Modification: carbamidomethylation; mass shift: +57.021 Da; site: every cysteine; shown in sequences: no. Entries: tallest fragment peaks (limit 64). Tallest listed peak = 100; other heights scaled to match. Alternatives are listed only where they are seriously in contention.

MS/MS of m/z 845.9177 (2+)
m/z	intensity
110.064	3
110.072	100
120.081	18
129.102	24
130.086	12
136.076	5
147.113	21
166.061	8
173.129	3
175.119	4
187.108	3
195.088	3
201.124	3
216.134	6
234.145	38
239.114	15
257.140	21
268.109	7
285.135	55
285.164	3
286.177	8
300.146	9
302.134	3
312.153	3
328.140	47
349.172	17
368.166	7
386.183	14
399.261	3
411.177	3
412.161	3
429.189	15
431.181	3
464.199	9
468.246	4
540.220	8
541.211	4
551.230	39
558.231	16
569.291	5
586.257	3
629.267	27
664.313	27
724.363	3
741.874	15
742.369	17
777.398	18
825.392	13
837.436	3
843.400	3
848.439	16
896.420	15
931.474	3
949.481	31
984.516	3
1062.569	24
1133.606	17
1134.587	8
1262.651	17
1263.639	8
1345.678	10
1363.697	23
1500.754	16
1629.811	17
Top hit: LQEEELLATQVDM(+15.99)R
Confidence: 85%
Other possibilities: none of these, 15%
Modifications: oxidation on M13 | Chemical formula: C70H119N19O27S | Monoisotopic mass: 1689.8244 Da | Matched intensity: 12% | Cleavages seen: 4 of 13 | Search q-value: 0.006 | Protein's organism: Homo sapiens | Stretches of unproven order: L1-E5, L7-T9, Q10-M13
Identified fragments:
175.119	y1
664.313	y5
724.363	b6-H2O
742.369	b6
837.436	b7-H2O
931.474	y8-H2O
949.481	y8
1062.569	y9

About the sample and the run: The sample comes from Homo sapiens. Digestion protease: trypsin. MS used: Q Exactive. Fragment m/z values are singly charged equivalents where a charge could be assigned, and as recorded otherwise.